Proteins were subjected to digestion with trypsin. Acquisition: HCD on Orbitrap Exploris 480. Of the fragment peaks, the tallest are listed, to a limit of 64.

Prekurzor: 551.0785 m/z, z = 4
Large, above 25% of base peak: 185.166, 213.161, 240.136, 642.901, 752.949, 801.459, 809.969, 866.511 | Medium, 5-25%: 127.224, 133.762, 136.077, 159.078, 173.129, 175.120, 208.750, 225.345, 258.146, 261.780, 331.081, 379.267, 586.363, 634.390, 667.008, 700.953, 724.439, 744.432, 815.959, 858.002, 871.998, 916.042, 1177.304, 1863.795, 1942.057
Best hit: LVGTVLNGYLC(+57.02)LRKLVVQR
Confidence in the match: almost certain, 99%
Calculated mass: 2200.2878 Da
Matched intensity: 82%
Cleavages seen: 9 of 18
Observed mass: 2200.285 Da
Order taken from the database: L1-V2, G3-T4, C11-Q18
Fragment assignments: 809.969 (y13++), 185.166 (a2), 866.511 (y14++), 240.136 (internal-VGT-H2O), 752.949 (y12++), 642.901 (y10++), 213.161 (b2), 801.459 (y13-NH3++), 586.363 (y9++), 858.002 (y14-NH3++), 175.120 (y1), 724.439 (y11++), 159.078 (internal-GT), 916.042 (y15++), 744.432 (y12-NH3++), 634.390 (y10-NH3++), 136.077 (imm(Y)), 258.146 (internal-VGT)